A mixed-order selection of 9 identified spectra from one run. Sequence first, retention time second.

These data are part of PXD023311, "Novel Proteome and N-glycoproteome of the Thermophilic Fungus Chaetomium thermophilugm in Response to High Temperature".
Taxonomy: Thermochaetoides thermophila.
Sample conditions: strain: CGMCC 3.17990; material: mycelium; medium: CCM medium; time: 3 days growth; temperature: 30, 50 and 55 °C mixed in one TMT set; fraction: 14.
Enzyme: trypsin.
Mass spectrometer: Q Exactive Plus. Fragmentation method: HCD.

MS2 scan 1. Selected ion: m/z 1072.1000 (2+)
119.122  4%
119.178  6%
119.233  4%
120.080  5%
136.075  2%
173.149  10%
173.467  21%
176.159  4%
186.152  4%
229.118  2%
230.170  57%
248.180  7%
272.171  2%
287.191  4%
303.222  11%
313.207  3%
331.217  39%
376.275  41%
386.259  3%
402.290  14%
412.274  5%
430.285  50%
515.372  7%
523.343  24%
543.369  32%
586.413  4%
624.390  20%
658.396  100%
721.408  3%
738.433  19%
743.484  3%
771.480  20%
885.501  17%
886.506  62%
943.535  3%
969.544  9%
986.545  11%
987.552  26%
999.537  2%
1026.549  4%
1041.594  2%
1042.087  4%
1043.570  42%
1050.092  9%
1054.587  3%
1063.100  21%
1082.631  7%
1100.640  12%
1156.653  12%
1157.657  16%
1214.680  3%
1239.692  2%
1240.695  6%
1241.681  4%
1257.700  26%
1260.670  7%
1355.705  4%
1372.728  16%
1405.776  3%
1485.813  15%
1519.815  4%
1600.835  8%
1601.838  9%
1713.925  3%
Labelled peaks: 376.28 is y1 +K(+229.16) | 523.34 is y2 +F | 624.39 is y3 +T | 738.43 is y4 +N | 885.50 is y5 +F | 986.55 is y6 +T | 1043.57 is y7 +G | 1156.65 is y8 +L | 1257.70 is y9 +T | 1372.73 is y10 +D | 1485.81 is y11 +I | 1600.84 is y12 +D | 1713.93 is y13 +I | 331.22 is b1 +(+229.16)-T | 430.29 is b2 +V | 543.37 is b3 +I | 658.40 is b4 +D | 771.48 is b5 +I | 886.51 is b6 +D | 987.55 is b7 +T | 1100.64 is b8 +L | 1157.66 is b9 +G | 1405.78 is b11 +TF | 1519.82 is b12 +N | 721.41 is y4-17 | 1026.55 is y7-17 | 1239.69 is y9-18 | 1355.71 is y10-17 | 412.27 is b2-18 | 969.54 is b7-18 | 1082.63 is b8-18 | 1240.70 is b10-18 | 303.22 is a1 | 402.29 is a2 | 515.37 is a3 | 743.48 is a5 | 1063.10 is p-18(2+) | 229.12 is internal ID | 120.08 is F immonium | 230.17 is whole tag | 1601.84 is y12 13C
Candidates:
1. (+229.16)-TVIDIDTLGTFNTFK(+229.16) [very high]
Eluted at 33.3 min

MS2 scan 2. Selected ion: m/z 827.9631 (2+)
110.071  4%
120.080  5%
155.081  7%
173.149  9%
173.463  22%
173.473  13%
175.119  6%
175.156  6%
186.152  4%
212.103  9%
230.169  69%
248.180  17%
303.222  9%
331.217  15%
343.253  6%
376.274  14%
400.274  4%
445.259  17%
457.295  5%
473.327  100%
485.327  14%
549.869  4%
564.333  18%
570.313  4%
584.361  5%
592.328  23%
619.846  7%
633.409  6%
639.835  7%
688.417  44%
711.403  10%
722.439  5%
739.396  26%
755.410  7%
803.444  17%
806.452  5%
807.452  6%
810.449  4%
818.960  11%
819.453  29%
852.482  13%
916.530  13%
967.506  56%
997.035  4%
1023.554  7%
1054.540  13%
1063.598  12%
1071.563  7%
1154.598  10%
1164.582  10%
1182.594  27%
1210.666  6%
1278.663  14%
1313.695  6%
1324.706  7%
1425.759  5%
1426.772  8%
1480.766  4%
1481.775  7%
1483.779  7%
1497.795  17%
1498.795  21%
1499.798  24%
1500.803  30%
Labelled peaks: 376.27 is y1 +K(+229.16) | 473.33 is y2 +P | 688.42 is y4 +SQ | 803.44 is y5 +D | 916.53 is y6 +L | 1063.60 is y7 +F | 1210.67 is y8 +F | 1324.71 is y9 +N | 331.22 is b1 +(+229.16)-T | 445.26 is b2 +N | 592.33 is b3 +F | 739.40 is b4 +F | 852.48 is b5 +L | 967.51 is b6 +D | 1054.54 is b7 +S | 1182.59 is b8 +Q | 584.36 is y3-17 | 1164.58 is b8-18 | 303.22 is a1 | 564.33 is a3 | 711.40 is a4 | 1154.60 is a8 | 818.96 is p-18(2+) | 819.45 is p-17(2+) | 120.08 is F immonium | 230.17 is whole tag
Candidates:
1. (+229.16)-TNFFLDSQPK(+229.16) [very high]
Eluted at 25.6 min

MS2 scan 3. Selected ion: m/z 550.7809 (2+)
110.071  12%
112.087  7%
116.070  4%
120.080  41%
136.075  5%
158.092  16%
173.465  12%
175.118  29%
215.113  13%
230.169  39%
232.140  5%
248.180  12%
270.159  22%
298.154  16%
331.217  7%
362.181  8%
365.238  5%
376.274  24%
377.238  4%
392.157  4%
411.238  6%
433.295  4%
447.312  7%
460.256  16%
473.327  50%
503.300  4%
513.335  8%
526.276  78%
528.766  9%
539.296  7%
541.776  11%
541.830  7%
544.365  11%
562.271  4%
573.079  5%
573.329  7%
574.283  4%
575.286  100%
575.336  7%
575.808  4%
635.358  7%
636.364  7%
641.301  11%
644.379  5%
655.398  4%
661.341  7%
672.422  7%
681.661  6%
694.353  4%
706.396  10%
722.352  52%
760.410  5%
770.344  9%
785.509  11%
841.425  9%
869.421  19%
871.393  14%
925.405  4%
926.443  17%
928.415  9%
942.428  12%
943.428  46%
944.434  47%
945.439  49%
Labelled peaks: 175.12 is y1 +R | 232.14 is y2 +G | 526.28 is y4 +FF | 641.30 is y5 +D | 770.34 is y6 +E | 331.22 is b1 +(+229.16)-T | 460.26 is b2 +E | 575.29 is b3 +D | 722.35 is b4 +F | 869.42 is b5 +F | 926.44 is b6 +G | 158.09 is y1-17 | 215.11 is y2-17 | 362.18 is y3-17 | 841.43 is a5 | 541.78 is p-18(2+) | 112.09 is R-17 immonium | 120.08 is F immonium | 230.17 is whole tag
Candidates:
1. (+229.16)-TEDFFGR [very high]
Eluted at 21.0 min

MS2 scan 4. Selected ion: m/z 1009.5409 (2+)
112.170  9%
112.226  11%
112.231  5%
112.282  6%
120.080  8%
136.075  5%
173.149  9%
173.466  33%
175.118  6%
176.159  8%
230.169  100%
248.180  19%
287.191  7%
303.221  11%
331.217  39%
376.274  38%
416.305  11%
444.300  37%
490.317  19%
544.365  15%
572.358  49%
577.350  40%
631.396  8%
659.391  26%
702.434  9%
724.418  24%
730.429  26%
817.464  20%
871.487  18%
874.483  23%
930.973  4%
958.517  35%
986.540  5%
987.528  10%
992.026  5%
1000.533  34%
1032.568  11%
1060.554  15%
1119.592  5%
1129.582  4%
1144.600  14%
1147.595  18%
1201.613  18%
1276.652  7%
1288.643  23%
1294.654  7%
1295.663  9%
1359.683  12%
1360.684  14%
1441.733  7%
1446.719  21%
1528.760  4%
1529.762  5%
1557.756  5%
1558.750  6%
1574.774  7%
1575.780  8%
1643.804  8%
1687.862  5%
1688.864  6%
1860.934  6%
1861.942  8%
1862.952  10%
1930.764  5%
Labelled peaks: 376.27 is y1 +K(+229.16) | 490.32 is y2 +N | 577.35 is y3 +S | 724.42 is y4 +F | 871.49 is y5 +F | 958.52 is y6 +S | 1144.60 is y7 +W | 1201.61 is y8 +G | 1288.64 is y9 +S | 1359.68 is y10 +A | 1446.72 is y11 +S | 1574.77 is y12 +Q | 1687.86 is y13 +L | 331.22 is b1 +(+229.16)-T | 444.30 is b2 +L | 572.36 is b3 +Q | 659.39 is b4 +S | 730.43 is b5 +A | 817.46 is b6 +S | 874.48 is b7 +G | 1060.55 is b8 +W | 1147.60 is b9 +S | 1294.65 is b10 +F | 1441.73 is b11 +F | 1528.76 is b12 +S | 1557.76 is y12-17 | 1129.58 is b9-18 | 1276.65 is b10-18 | 303.22 is a1 | 416.31 is a2 | 544.37 is a3 | 631.40 is a4 | 702.43 is a5 | 1032.57 is a8 | 1119.59 is a9 | 1000.53 is p-18(2+) | 120.08 is F immonium | 230.17 is whole tag | 1295.66 is b10 13C | 1360.68 is y10 13C | 1529.76 is b12 13C | 1558.75 is y12-17 13C | 1575.78 is y12 13C | 1688.86 is y13 13C
Candidates:
1. (+229.16)-TLQSASGWSFFSNK(+229.16) [very high]
Eluted at 31.1 min

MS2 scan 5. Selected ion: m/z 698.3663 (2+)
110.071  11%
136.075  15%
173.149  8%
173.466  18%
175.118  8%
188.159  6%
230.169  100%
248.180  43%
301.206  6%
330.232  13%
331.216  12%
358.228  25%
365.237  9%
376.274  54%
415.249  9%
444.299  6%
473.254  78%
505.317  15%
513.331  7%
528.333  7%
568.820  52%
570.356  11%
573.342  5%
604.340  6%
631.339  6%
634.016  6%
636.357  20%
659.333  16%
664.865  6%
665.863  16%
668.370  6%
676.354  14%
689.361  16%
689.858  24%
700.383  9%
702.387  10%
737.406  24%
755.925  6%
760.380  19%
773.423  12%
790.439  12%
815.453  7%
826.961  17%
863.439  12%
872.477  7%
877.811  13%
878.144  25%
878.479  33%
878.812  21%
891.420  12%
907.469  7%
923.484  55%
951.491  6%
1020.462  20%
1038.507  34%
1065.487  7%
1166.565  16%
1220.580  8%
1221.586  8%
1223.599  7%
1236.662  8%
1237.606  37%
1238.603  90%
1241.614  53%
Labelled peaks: 376.27 is y1 +K(+229.16) | 505.32 is y2 +E | 636.36 is y3 +M | 737.41 is y4 +T | 923.48 is y5 +W | 1038.51 is y6 +D | 358.23 is b1 +(+229.16)-Q | 473.25 is b2 +D | 659.33 is b3 +W | 760.38 is b4 +T | 891.42 is b5 +M | 1020.46 is b6 +E | 330.23 is a1 | 631.34 is a3 | 689.36 is p-18(2+) | 689.86 is p-17(2+) | 230.17 is whole tag
Candidates:
1. (+229.16)-QDWTMEK(+229.16) [very high]
Eluted at 20.1 min

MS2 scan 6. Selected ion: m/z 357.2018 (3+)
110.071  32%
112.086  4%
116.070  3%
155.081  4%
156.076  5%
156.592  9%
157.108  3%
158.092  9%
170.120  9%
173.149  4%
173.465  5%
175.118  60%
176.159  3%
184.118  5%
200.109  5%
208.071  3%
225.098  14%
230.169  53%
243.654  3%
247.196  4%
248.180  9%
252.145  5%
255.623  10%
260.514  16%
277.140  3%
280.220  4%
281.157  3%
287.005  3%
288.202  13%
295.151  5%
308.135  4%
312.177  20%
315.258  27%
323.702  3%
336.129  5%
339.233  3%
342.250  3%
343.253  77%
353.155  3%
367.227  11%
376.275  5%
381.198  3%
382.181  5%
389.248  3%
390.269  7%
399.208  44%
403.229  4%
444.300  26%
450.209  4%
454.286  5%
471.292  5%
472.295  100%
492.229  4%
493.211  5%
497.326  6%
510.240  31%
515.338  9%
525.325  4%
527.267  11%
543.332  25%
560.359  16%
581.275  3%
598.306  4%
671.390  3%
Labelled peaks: 175.12 is y1 +R | 312.18 is y2 +H | 156.59 is y2(2+) | 399.21 is y3 +S | 200.11 is y3(2+) | 527.27 is y4 +Q | 598.31 is y5 +A | 343.25 is b1 +(+229.16)-L | 472.30 is b2 +E | 543.33 is b3 +A | 671.39 is b4 +Q | 157.11 is y1-18 | 158.09 is y1-17 | 295.15 is y2-17 | 381.20 is y3-18 | 382.18 is y3-17 | 510.24 is y4-17 | 255.62 is y4-17(2+) | 581.28 is y5-17 | 454.29 is b2-18 | 525.33 is b3-18 | 315.26 is a1 | 444.30 is a2 | 515.34 is a3 | 225.10 is internal SH | 353.16 is internal QSH | 110.07 is H immonium | 112.09 is R-17 immonium | 230.17 is whole tag
Candidates:
1. (+229.16)-LEAQSHR [very high]
Eluted at 7.2 min

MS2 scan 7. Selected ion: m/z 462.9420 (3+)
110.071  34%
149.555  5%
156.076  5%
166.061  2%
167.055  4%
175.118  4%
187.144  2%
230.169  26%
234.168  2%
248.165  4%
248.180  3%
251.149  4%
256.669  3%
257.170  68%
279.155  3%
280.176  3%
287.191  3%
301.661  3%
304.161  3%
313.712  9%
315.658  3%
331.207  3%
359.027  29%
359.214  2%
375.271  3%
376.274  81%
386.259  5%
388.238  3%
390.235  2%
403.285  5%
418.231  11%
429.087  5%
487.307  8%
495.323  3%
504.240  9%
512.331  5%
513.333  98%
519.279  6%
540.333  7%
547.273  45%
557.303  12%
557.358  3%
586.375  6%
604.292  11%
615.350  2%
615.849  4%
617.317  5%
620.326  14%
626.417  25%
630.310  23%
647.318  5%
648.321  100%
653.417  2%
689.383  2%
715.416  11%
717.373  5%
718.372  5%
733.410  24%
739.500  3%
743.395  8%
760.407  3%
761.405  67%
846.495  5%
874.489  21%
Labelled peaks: 376.27 is y1 +K(+229.16) | 513.33 is y2 +H | 257.17 is y2(2+) | 626.42 is y3 +L | 313.71 is y3(2+) | 739.50 is y4 +L | 287.19 is b1 +(+229.16)-G | 418.23 is b2 +M | 547.27 is b3 +E | 648.32 is b4 +T | 761.41 is b5 +L | 874.49 is b6 +L | 495.32 is y2-18 | 630.31 is b4-18 | 743.40 is b5-18 | 390.24 is a2 | 519.28 is a3 | 620.33 is a4 | 733.41 is a5 | 846.50 is a6 | 251.15 is internal LH | 110.07 is H immonium | 230.17 is whole tag
Candidates:
1. (+229.16)-GMETLLHK(+229.16) [very high]
Eluted at 19.9 min

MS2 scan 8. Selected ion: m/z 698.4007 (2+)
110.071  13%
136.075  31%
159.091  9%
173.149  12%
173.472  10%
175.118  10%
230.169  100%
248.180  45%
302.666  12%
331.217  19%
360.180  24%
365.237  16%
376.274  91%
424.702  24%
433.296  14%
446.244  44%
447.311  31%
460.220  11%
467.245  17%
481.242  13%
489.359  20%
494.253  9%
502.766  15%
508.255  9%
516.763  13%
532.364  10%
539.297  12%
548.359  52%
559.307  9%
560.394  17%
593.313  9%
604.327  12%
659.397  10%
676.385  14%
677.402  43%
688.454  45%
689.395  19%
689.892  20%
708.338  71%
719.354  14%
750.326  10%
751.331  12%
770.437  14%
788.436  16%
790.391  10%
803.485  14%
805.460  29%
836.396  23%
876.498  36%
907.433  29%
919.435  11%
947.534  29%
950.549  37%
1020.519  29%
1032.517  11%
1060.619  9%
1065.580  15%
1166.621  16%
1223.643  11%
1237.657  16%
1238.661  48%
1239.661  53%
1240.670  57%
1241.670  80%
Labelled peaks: 376.27 is y1 +K(+229.16) | 489.36 is y2 +L | 560.39 is y3 +A | 688.45 is y4 +Q | 803.49 is y5 +D | 950.55 is y6 +F | 1065.58 is y7 +D | 331.22 is b1 +(+229.16)-T | 446.24 is b2 +D | 593.31 is b3 +F | 708.34 is b4 +D | 836.40 is b5 +Q | 907.43 is b6 +A | 1020.52 is b7 +L | 689.40 is p-18(2+) | 230.17 is whole tag | 689.89 is p-18(2+) 13C
Candidates:
1. (+229.16)-TDFDQALK(+229.16) [high]
Eluted at 20.6 min

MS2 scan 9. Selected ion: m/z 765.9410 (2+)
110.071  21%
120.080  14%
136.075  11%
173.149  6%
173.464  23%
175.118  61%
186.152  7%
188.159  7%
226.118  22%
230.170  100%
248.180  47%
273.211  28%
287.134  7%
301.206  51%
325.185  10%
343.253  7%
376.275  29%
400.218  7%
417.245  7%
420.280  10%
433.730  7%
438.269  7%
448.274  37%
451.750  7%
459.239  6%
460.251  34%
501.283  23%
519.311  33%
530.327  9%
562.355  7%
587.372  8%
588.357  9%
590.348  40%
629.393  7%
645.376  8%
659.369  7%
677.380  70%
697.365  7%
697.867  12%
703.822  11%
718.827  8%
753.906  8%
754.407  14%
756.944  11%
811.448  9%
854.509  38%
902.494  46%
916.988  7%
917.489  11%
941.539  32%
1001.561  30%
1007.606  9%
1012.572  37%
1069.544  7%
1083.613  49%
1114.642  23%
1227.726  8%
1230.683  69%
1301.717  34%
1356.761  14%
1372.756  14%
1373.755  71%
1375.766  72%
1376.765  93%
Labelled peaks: 175.12 is y1 +R | 417.25 is y3 +IE | 530.33 is y4 +L | 629.39 is y5 +V | 854.51 is y7 +PQ | 941.54 is y8 +S | 1012.57 is y9 +A | 1083.61 is y10 +A | 1230.68 is y11 +F | 301.21 is b1 +(+229.16)-A | 448.27 is b2 +F | 519.31 is b3 +A | 590.35 is b4 +A | 677.38 is b5 +S | 902.49 is b7 +PQ | 1001.56 is b8 +V | 1114.64 is b9 +L | 1227.73 is b10 +I | 1356.76 is b11 +E | 287.13 is y2-17 | 400.22 is y3-17 | 659.37 is b5-18 | 273.21 is a1 | 420.28 is a2 | 562.36 is a4 | 756.94 is p-18(2+) | 226.12 is internal PQ | 325.19 is internal PQV | 438.27 is internal PQVL | 120.08 is F immonium | 230.17 is whole tag
Candidates:
1. (+229.16)-AFAASPQVLIER [very high]
Eluted at 24.5 min